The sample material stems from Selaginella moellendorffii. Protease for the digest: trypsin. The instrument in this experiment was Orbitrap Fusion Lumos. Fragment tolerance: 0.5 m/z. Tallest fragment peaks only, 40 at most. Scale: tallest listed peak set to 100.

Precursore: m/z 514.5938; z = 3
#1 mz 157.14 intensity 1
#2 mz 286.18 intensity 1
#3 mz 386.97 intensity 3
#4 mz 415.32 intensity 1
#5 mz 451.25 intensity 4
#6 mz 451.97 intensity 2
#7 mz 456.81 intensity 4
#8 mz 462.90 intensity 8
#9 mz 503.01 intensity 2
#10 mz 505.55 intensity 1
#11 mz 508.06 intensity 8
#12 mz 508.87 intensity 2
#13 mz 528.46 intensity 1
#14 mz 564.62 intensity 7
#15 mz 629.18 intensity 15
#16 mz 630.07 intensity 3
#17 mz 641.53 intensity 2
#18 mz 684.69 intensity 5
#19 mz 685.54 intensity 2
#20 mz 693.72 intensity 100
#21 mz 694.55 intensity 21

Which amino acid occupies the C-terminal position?
Arginine, R.

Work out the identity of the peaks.
y_6^2: 386.97
b_4: 415.32
y_7^2: 451.25
y_11^3: 462.90
y_8^2: 508.06
y_9^2: 564.62
y_10^2: 629.18
b_6: 641.53
y_11^2: 693.72

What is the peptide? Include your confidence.
GVEELLESMIHER
Assignment confidence: 99%
Lower-ranked matches: none found